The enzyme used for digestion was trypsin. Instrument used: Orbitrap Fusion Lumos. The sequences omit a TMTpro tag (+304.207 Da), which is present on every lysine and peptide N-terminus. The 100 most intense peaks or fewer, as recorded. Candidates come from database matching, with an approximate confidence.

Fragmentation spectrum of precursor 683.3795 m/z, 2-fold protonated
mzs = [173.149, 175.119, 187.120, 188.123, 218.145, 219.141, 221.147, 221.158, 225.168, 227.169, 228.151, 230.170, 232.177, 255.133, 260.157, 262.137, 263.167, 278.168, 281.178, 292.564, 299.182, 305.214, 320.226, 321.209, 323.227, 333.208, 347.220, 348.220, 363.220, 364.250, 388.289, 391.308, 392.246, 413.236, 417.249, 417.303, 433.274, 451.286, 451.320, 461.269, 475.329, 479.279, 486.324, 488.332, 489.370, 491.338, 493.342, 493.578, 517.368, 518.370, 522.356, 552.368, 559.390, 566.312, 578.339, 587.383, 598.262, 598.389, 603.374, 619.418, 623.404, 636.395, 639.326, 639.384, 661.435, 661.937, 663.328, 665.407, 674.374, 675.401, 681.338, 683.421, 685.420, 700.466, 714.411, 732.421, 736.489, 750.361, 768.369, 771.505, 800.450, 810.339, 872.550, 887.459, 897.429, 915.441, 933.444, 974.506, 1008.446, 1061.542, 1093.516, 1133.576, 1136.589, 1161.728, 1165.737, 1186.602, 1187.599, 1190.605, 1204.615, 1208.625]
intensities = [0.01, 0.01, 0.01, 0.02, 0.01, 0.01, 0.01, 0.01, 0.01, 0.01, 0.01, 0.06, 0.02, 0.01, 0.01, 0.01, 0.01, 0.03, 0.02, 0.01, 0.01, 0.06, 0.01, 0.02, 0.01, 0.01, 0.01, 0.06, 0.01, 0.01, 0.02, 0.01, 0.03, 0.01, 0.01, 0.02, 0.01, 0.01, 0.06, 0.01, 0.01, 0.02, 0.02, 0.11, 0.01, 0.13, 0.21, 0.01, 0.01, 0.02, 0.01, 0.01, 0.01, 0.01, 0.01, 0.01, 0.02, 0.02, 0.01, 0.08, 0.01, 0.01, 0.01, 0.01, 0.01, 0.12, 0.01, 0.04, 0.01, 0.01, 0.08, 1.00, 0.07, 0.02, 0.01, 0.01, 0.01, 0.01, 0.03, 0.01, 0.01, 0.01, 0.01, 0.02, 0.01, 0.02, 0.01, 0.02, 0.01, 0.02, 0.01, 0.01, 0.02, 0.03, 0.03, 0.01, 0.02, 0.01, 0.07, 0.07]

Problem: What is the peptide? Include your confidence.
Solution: {"SSSDSFK": "99%"}

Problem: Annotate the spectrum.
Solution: whole tag (305.21) | a1 (364.25) | b1 (392.25) | a2 (451.29) | y1 (451.32) | b2-H2O (461.27) | b2 (479.28) | b3 (566.31) | y2 (598.39) | b4-H2O (663.33) | p-H2O++ (674.37) | b4 (681.34) | y3 (685.42) | b5-H2O (750.36) | b5 (768.37) | y4 (800.45) | b6-H2O (897.43) | b6 (915.44) | y6 (974.51)

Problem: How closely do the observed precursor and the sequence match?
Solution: Theoretical m/z = 683.3789, thus error = +0.8 ppm.

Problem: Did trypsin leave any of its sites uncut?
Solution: Missed cleavages: none.